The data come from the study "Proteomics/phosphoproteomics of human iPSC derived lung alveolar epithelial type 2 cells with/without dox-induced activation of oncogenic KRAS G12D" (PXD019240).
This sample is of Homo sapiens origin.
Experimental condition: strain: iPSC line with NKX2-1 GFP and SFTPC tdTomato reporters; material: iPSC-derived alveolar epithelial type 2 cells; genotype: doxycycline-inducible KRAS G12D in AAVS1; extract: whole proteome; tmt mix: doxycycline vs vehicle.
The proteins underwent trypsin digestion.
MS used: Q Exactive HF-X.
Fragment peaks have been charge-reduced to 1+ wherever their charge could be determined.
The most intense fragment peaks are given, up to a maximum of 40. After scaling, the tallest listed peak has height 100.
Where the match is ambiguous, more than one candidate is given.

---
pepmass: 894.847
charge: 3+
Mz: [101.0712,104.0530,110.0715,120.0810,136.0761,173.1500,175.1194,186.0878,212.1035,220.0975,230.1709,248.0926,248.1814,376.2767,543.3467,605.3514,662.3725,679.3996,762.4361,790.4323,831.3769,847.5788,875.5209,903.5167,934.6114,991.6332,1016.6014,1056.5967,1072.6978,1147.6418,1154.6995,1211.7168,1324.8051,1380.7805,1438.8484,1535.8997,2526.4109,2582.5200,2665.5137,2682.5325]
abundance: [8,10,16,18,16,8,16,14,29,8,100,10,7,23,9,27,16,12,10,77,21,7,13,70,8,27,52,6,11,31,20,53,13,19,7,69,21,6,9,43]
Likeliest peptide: (tmt)-FK(succ)GQILMPNIGYGSNK(tmt)K(tmt)
Estimated confidence: 0.90
PTMs: a TMT 6/10/11-plex tag on the N-terminus, succinylation on K2, a TMT 6/10/11-plex tag on K16 and a TMT 6/10/11-plex tag on K17
Formula: C114[13C]12H203N26[15N]3O32S
Intensity explained: 81%
Bond coverage: 14 of 16
Protein match: Large ribosomal subunit protein eL32 (RPL32, P62910)
Position in protein: 49-65
Precursor neutral mass: 2681.519 Da
Residues whose order the peaks leave open: F1-K2, N15-K16
Fragment assignments:
101.0712 immonium Q
104.0530 immonium M
120.0810 immonium F
136.0761 immonium Y
186.0878 internal GQ
212.1035 internal PN
230.1709 cleaved tag
376.2767 y1+
605.3514 b2+
662.3725 b3+
762.4361 a4+
790.4323 b4+
847.5788 y3+
875.5209 a5+
903.5167 b5+
934.6114 y4+
991.6332 y5+
1016.6014 b6+
1147.6418 b7+
1154.6995 y6+
1211.7168 y7+
1324.8051 y8+
1438.8484 y9+
1535.8997 y10+
2682.5325 precursor+